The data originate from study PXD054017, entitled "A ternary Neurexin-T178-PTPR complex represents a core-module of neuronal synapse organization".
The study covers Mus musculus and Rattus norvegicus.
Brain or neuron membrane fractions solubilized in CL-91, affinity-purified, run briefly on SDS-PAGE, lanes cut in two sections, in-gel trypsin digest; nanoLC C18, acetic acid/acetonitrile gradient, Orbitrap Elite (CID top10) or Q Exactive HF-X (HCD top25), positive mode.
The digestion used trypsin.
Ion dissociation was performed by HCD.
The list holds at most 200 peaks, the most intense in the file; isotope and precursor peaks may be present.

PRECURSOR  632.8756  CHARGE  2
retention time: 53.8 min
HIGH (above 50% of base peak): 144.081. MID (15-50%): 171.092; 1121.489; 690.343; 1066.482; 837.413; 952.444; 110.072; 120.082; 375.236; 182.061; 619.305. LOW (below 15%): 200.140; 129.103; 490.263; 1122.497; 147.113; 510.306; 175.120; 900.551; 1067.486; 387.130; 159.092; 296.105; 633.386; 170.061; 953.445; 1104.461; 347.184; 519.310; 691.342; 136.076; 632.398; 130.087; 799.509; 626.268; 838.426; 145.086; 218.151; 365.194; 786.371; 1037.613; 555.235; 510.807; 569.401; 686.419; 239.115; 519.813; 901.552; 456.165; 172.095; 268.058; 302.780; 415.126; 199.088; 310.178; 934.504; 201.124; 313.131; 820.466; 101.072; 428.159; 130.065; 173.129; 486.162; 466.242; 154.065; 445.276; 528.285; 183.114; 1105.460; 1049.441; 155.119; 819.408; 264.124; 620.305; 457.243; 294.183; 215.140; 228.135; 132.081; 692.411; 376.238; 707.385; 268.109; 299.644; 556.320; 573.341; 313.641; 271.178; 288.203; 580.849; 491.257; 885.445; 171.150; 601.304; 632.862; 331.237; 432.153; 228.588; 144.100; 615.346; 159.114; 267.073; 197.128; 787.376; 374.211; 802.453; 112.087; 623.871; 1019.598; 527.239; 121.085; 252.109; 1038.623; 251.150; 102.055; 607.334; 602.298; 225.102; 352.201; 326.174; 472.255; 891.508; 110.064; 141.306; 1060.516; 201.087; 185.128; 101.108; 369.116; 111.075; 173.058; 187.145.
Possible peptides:
1. NIHTLLQNLAK (almost certain)
PTMs: none
Chemical formula: C56H97N17O16
Calculated monoisotopic mass: 1263.7299 Da
Precursor error: +5.3 ppm
Share of listed intensity explained: 23%
Backbone bonds with an ion: 9 of 10
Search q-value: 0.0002
Protein match: BDNF/NT-3 growth factors receptor (Ntrk2, Q63604)
Protein positions: 801-811
Measured neutral mass: 1263.737 Da
Annotated peaks:
- 147.113: y1 +K
- 218.151: y2 +A
- 331.237: y3 +L
- 445.276: y4 +N
- 573.341: y5 +Q
- 686.419: y6 +L
- 799.509: y7 +L
- 900.551: y8 +T
- 1037.613: y9 +H
- 519.310: y9 2+
- 228.135: b2 +NI
- 365.194: b3 +H
- 466.242: b4 +T
- 692.411: b6 +LL
- 820.466: b7 +Q
- 934.504: b8 +N
- 129.103: y1-H2O
- 130.087: y1-NH3
- 201.124: y2-NH3
- 556.320: y5-NH3
- 1019.598: y9-H2O
- 510.306: y9-H2O 2+
- 347.184: b3-H2O
- 802.453: b7-H2O
- 200.140: a2
- 623.871: p-H2O 2+
- 352.201: internal-IHT
- 101.072: imm. Q
- 101.108: imm. K
- 110.072: imm. H
- 111.075: imm. H isotope
- 510.807: y9-H2O 2+ isotope
- 519.813: y9 2+ isotope
- 901.552: y8 isotope
- 1038.623: y9 isotope